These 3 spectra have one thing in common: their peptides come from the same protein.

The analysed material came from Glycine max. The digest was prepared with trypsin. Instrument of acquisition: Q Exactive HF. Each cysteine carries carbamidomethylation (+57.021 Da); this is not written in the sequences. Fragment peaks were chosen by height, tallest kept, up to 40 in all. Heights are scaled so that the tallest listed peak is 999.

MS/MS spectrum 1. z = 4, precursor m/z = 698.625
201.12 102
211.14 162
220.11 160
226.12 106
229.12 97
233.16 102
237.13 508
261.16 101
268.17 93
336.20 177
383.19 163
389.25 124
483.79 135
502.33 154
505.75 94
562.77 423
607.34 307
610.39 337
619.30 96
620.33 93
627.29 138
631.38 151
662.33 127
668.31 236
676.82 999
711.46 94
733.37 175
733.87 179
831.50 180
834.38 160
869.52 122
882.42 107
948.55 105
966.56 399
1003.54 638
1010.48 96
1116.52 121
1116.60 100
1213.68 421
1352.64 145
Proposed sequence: VHVFHFDQNLDLLPIGDSLELNKK (confident)
Ion assignments: b11 2+ 676.82 | y9 1003.54 | b2 237.13 | b9 2+ 562.77 | y11 1213.68 | y11 2+ 607.34 | b11-NH3 2+ 668.31 | y7 831.50 | b12 2+ 13C 733.87 | b3 336.20 | b12 2+ 733.37 | int. PIGD 383.19 | int. LP 211.14 | y4 502.33 | y5 631.38 | b11 1352.64 | y3 389.25 | b7 882.42 | int. SL 201.12 | int. LD 229.12 | b8 1010.48 | b8 2+ 505.75 | b5 620.33 | int. PIG 268.17

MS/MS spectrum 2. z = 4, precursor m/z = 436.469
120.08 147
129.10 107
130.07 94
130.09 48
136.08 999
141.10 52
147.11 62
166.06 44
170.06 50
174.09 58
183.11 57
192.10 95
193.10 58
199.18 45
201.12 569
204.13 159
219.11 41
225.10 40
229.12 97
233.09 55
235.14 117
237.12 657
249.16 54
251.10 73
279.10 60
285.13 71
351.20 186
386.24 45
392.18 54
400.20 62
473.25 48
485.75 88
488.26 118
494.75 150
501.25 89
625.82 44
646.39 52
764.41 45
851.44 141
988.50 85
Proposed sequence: TYDLYVHSYLHFGK (confident)
Ion assignments: imm. Y 136.08 | a2 237.12 | y5 3+ 201.12 | y3 351.20 | y2 204.13 | y8 2+ 494.75 | imm. F 120.08 | y7 851.44 | y4 488.26 | y1-H2O 129.10 | int. DL 229.12 | int. HSYL 501.25 | y8-H2O 2+ 485.75 | y8 988.50 | int. SY 251.10 | int. HF 285.13 | y1 147.11 | int. YVH 400.20 | int. YD 279.10 | int. SY-H2O 233.09 | int. YDL 392.18 | y1-NH3 130.09 | y6 764.41 | y10 2+ 625.82 | int. HS 225.10

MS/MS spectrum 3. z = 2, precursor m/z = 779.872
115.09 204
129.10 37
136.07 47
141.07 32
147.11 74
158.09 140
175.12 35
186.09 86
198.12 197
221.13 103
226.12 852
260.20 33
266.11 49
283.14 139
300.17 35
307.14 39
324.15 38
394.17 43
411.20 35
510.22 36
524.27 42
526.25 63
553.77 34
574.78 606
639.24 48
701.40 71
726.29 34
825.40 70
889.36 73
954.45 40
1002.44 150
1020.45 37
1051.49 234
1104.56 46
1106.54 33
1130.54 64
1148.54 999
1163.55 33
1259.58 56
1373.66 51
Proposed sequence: NAPQPPEGEESYIK (confident)
Ion assignments: y10 1148.54 | int. PQ 226.12 | y10 2+ 574.78 | y9 1051.49 | int. PQ-CO 198.12 | a2 158.09 | b3 283.14 | b2 186.09 | y1 147.11 | y7 825.40 | y10-H2O 1130.54 | y9 2+ 526.25 | y11-NH3 1259.58 | y12 1373.66 | b3-NH3 266.11 | imm. Y 136.07 | b4-NH3 394.17 | y8 954.45 | int. PPE 324.15 | y1-H2O 129.10 | int. PPEGE 510.22 | b4 411.20 | y2 260.20

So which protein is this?
Apyrase (LOC100784833, A0A368UK88).

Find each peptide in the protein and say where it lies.
VHVFHFDQNLDLLPIGDSLELNKK (62-85), NAPQPPEGEESYIK (219-232), TYDLYVHSYLHFGK (240-253).

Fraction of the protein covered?
52 out of 459 residues (11%).